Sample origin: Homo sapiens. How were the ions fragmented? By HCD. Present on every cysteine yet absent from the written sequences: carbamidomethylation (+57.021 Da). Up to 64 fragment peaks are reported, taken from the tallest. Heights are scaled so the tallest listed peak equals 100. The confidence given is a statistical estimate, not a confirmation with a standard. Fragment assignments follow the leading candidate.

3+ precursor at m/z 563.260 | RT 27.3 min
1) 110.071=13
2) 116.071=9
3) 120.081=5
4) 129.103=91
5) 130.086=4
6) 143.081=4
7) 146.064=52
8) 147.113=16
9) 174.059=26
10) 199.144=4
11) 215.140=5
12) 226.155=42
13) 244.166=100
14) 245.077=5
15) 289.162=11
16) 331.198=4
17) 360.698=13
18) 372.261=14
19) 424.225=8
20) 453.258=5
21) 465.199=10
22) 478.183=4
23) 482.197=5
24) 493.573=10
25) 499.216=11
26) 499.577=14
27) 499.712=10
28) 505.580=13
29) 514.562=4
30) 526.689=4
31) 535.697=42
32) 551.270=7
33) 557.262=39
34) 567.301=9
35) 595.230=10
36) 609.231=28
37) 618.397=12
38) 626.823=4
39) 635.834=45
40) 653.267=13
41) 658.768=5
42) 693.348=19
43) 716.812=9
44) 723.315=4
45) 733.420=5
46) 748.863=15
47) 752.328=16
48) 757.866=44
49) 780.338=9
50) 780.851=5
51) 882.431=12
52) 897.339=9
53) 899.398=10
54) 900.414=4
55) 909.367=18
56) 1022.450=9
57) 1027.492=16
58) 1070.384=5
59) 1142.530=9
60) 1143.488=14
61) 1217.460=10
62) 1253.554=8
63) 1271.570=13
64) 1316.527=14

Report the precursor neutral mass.
Taking the proton mass 1.00728 off the m/z and then multiplying by 3 gives 1686.758 Da.

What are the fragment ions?
110.071  H immonium
120.081  F immonium
129.103  y1-H2O
130.086  y1-NH3
146.064  a1
147.113  y1
174.059  b1
226.155  y2-H2O
244.166  y2
245.077  internal ED
372.261  y3
424.225  y10^3
478.183  b7^2
505.580  y12^3
526.689  b8-H2O^2
535.697  b8^2
557.262  prec-H2O^3
567.301  y9^2
609.231  b9^2
618.397  y5
626.823  y10-H2O^2
635.834  y10^2
658.768  b10^2
693.348  y11^2
733.420  y6
748.863  y12-H2O^2
757.866  y12^2
1070.384  b8
1217.460  b9
1316.527  b10

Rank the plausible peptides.
  [Acetyl]-MEDHRDEDFVKPK | 0.90